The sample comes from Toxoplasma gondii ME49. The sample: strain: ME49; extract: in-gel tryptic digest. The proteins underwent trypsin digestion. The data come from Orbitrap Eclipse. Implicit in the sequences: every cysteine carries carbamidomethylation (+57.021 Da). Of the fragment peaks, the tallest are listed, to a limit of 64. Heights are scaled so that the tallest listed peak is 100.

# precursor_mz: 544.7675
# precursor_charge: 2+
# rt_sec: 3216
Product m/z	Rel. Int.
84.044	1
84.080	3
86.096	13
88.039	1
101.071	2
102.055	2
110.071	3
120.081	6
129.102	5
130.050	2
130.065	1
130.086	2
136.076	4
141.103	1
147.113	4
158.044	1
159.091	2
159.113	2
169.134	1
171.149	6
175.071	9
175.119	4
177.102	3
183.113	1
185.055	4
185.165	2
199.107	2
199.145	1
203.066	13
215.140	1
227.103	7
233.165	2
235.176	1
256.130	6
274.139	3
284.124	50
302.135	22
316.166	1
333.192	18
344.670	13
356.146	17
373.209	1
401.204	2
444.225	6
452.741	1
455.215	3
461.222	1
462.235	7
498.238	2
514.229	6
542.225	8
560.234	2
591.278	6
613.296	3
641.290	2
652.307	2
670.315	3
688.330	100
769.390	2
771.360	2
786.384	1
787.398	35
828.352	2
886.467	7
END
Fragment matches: y1 at 147.11, y2 at 333.19, y3 at 462.24, y4 at 591.28, y5 at 688.33, y5^2 at 344.67, y6 at 787.40, y7 at 886.47, b2 at 203.07, b3 at 302.14, b4 at 401.20, y1-H2O at 129.10, y1-NH3 at 130.09, y2-NH3 at 316.17, y3-H2O at 444.23, y5-H2O at 670.32, y6-H2O at 769.39, b2-H2O at 185.06, b3-H2O at 284.12, a1 at 88.04, a2 at 175.07, a3 at 274.14, a4 at 373.21, internal VV-CO at 171.15, internal PE-CO at 199.11, internal VV at 199.15, internal PE at 227.10, internal PEE at 356.15, internal VPEE at 455.22, internal PEEW at 542.23, E-H2O immonium at 84.04, K-NH3 immonium at 84.08, E immonium at 102.06, W immonium at 159.09
Putative IDs:
  DSVVPEEWK [99%]
Error: +1.7 ppm
Bond coverage: 7 of 8
Protein: Alveolin domain containing intermediate filament IMC1 (ALV1, A0A125YFV7)
Residues: 218-226
Species: Toxoplasma gondii
Measured neutral mass: 1087.520 Da
Order taken from the database: D1-S2